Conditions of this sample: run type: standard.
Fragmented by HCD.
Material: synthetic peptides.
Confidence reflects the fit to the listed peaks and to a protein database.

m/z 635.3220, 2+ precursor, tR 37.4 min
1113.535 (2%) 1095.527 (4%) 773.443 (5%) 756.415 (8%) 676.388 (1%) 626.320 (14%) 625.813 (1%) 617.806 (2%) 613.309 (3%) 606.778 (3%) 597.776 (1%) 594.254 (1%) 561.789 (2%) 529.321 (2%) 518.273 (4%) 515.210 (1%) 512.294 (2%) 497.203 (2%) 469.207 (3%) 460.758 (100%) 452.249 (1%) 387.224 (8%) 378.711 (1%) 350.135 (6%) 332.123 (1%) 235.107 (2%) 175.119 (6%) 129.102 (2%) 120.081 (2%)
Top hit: FSDFPFPTRR
Match confidence: high
Could also be: -
Precursor mass error: -0.6 ppm | Cleavages seen: 7 of 9 | Measured neutral mass: 1268.629 Da | Order not shown by the fragments: P7-R9
Matched peaks: Imm-F = 120.081 | y1 = 175.119 | b2 = 235.107 | b3-H2O = 332.123 | b3 = 350.135 | y6-NH3^2+ = 378.711 | y6^2+ = 387.224 | y7-NH3^2+ = 452.249 | y7^2+ = 460.758 | a4 = 469.207 | b4 = 497.203 | y4-NH3 = 512.294 | y8^2+ = 518.273 | y4 = 529.321 | y9^2+ = 561.789 | b5 = 594.254 | p-H2O^2+ = 626.320 | y5 = 676.388 | y6-NH3 = 756.415 | y6 = 773.443 | b9 = 1095.527